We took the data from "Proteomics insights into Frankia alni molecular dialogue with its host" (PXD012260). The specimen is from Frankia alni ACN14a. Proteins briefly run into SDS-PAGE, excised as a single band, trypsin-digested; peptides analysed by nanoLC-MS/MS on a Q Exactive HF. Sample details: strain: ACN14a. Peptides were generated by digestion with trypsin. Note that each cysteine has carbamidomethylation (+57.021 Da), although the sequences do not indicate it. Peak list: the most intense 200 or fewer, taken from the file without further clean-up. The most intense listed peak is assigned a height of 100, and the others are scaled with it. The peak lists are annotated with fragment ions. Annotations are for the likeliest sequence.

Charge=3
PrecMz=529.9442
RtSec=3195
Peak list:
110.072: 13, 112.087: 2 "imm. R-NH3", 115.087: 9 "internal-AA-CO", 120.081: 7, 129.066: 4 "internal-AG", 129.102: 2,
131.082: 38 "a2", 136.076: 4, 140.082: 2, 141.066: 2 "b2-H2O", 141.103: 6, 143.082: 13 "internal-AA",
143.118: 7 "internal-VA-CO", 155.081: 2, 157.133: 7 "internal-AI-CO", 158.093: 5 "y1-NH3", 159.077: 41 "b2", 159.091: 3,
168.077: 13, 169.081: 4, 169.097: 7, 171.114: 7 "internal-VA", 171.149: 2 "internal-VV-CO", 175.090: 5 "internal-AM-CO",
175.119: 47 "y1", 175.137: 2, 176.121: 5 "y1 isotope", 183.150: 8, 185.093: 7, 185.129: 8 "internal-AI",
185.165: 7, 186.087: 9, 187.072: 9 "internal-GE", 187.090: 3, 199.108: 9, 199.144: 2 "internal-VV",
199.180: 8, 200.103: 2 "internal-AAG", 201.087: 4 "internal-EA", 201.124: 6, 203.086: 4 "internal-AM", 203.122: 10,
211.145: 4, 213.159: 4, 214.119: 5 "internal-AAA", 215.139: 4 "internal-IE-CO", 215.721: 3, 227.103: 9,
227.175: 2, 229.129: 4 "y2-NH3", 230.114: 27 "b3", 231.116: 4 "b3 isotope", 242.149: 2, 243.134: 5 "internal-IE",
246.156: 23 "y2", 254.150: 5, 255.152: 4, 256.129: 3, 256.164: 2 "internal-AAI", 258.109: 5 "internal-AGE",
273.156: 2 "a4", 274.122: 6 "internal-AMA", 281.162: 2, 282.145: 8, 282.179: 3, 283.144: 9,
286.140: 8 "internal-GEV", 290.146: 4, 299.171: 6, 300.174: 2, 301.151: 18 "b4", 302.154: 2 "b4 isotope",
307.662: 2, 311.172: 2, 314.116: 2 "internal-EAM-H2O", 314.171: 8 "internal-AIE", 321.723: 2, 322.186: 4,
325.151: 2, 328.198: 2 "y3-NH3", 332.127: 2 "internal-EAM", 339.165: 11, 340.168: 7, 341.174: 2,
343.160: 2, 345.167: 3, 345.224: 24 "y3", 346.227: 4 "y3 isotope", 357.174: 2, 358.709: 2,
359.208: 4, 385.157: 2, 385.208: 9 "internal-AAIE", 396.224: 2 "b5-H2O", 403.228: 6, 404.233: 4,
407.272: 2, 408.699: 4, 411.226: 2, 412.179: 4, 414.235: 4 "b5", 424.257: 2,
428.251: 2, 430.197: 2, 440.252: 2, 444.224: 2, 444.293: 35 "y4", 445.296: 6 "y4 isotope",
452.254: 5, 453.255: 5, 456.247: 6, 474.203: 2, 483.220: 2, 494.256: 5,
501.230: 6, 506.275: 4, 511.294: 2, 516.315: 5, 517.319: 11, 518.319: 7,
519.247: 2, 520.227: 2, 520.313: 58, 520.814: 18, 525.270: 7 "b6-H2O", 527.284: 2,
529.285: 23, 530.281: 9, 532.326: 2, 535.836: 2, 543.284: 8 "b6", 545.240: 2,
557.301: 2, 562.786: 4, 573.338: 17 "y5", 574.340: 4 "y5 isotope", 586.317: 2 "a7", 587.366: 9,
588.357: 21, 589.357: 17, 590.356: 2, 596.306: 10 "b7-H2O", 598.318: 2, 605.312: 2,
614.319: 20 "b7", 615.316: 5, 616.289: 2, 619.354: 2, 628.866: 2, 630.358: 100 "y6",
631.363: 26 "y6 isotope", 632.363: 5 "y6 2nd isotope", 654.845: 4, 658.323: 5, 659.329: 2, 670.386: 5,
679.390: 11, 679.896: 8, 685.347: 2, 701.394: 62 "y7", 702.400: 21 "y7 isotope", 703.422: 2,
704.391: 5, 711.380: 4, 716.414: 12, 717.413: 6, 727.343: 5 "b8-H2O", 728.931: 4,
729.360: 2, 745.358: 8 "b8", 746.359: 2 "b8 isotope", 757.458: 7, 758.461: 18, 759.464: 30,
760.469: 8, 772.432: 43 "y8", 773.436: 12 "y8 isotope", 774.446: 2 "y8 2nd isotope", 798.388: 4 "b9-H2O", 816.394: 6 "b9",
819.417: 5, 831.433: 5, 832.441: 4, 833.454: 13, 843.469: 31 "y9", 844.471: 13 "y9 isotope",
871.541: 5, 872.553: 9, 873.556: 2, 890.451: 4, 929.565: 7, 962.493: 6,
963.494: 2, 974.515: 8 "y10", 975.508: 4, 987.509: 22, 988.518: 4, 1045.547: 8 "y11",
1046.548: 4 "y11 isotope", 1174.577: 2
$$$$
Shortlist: {"SAAAIEAMAAAGEVVAR": 0.99}
Calculated monoisotopic mass: 1586.8086 Da
Share of listed intensity explained: 53%
Bond coverage: 15 of 16
Organism: Frankia alni
Looks chimeric with: ILDPLFSPR (2+), giving b2 227.18, y4 506.28, y5 619.35, y6 716.41, y7 831.43